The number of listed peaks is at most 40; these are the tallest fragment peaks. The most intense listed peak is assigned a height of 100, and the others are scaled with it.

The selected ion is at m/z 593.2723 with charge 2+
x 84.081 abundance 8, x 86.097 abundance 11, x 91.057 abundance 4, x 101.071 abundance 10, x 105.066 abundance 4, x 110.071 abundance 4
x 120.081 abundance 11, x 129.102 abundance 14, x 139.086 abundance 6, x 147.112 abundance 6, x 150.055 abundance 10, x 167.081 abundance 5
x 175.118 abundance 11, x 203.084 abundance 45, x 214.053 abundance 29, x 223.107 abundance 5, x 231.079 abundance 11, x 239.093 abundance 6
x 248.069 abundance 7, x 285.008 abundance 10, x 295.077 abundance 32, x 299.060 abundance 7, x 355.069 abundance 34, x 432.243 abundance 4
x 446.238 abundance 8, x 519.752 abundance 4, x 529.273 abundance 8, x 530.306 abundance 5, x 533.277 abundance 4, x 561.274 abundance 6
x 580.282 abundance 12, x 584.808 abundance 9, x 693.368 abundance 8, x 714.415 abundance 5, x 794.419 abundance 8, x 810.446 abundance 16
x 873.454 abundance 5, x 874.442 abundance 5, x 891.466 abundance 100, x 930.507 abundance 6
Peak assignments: 86.097 (imm. L/I); 101.071 (imm. Q); 175.118 (y1+); 231.079 (b2-CH4SO+); 295.077 (b2+); 446.238 (y7++); 519.752 (y8++); 561.274 (parent-CH4SO++); 580.282 (y4+); 693.368 (y5+); 794.419 (y6+); 873.454 (y7-H2O+); 874.442 (y7-NH3+); 891.466 (y7+)
Ranked matches:
  M(ox)M(ox)PTINYQR | 99%
Modifications: oxidation on M1 and oxidation on M2 | Molecular formula: C49H80N14O16S2 | Calculated monoisotopic mass: 1184.5318 Da | Precursor mass error: -1.5 ppm | Neutral mass: 1184.530 Da | Residues whose order the peaks leave open: N6-Q8

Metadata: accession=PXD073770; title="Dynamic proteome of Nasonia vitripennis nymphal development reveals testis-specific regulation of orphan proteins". Species: Nasonia vitripennis. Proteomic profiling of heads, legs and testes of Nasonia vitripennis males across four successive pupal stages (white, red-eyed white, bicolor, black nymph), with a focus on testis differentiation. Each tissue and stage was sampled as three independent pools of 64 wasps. Enzyme used for proteolysis: trypsin. Which instrument? Q Exactive HF.